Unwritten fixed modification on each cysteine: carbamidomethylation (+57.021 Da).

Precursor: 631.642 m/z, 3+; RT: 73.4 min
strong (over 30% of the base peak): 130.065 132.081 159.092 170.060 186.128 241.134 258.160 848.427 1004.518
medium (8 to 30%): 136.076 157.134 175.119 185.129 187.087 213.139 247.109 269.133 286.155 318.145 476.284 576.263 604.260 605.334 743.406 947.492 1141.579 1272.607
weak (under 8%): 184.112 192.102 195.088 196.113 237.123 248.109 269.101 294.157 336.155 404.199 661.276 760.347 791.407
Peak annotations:
175.119 y1 +R
476.284 y4 +TLS
791.407 y6 +WE
848.427 y7 +G
947.492 y8 +V
1004.518 y9 +G
1141.579 y10 +H
1272.607 y11 +M
286.155 b2 +WV
258.160 a2
195.088 int(HG)
294.157 int(HGV)
318.145 int(YTA-H2O)
336.155 int(YTA)
136.076 imm. Y
159.092 imm. W
Candidate peptides: {"WVYTAMHGVGWETLSR": "secure"}
Modified residues: none | Molecular formula: C87H125N23O23S | Monoisotopic mass: 1891.9039 Da | Explained intensity: 54% | Bonds covered: 9 of 15 | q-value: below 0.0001 | Order taken from the database: W1-V2, Y3-A5, W11-E12, T13-S15

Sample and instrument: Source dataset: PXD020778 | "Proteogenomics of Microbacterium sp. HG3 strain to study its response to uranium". Organism(s): Microbacterium sp. The digest was prepared with trypsin. MS used: Q Exactive HF.